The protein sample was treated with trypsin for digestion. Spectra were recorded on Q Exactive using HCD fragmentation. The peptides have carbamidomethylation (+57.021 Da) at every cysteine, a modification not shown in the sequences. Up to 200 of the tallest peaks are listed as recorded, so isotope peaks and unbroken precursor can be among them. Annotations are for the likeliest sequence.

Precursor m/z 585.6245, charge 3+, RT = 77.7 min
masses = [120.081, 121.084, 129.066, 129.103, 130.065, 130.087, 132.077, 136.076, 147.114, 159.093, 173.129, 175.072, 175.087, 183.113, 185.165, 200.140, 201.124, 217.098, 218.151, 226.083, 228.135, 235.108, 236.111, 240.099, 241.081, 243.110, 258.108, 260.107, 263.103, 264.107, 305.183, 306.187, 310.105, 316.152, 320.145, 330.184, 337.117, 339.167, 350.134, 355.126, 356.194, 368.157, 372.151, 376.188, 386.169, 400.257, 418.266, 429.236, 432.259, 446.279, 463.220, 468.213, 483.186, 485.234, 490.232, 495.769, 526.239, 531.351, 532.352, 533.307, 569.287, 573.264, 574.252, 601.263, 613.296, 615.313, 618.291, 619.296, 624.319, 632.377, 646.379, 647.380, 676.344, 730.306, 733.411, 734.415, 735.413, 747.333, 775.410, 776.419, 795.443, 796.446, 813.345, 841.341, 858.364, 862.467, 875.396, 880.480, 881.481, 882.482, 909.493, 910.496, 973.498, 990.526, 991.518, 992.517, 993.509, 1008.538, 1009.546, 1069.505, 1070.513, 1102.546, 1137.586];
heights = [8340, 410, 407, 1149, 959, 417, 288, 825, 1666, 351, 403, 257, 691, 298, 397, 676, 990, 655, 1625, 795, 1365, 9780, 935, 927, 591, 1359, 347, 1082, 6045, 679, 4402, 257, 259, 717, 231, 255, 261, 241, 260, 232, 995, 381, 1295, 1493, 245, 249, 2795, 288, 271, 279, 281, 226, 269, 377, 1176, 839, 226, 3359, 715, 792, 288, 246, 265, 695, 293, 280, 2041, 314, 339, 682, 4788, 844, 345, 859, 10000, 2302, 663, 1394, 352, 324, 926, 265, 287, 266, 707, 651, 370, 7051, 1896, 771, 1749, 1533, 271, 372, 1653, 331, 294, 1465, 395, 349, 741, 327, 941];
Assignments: 147.114 (y1) | 218.151 (y2) | 305.183 (y3) | 418.266 (y4) | 531.351 (y5) | 646.379 (y6) | 733.411 (y7) | 880.480 (y8) | 1008.538 (y9) | 1137.586 (y10) | 263.103 (b2) | 376.188 (b3) | 490.232 (b4) | 618.291 (b5) | 747.333 (b6) | 875.396 (b7) | 129.103 (y1-H2O) | 130.087 (y1-NH3) | 200.140 (y2-H2O) | 201.124 (y2-NH3) | 400.257 (y4-H2O) | 862.467 (y8-H2O) | 990.526 (y9-H2O) | 991.518 (y9-NH3) | 495.769 (y9-H2O²⁺) | 624.319 (y11-H2O²⁺) | 601.263 (b5-NH3) | 730.306 (b6-NH3) | 858.364 (b7-NH3) | 235.108 (a2) | 228.135 (internal LN) | 240.099 (internal QE-H2O) | 243.110 (internal NQ) | 258.108 (internal QE) | 316.152 (internal SDL) | 350.134 (internal FSD) | 356.194 (internal LNQ) | 368.157 (internal QEQ-H2O) | 372.151 (internal NQE) | 386.169 (internal QEQ) | 429.236 (internal SDLL) | 463.220 (internal FSDL) | 485.234 (internal LNQE) | 120.081 (imm. F) | 121.084 (imm. F+i) | 236.111 (a2+i) | 264.107 (b2+i) | 306.187 (y3+i) | 532.352 (y5+i) | 619.296 (b5+i) | 647.380 (y6+i) | 734.415 (y7+i) | 735.413 (y7+2i) | 881.481 (y8+i) | 882.482 (y8+2i) | 992.517 (y9-NH3+i) | 1009.546 (y9+i)
Assignment: DFLNQEQFSDLLSAK (high, 99%)
Calculated mass: 1753.8523 Da
Error: -0.3 ppm
Share of listed intensity explained: 82%
Bond coverage: 13 of 14
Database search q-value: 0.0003
Order not fixed by the main ion series: D1-F2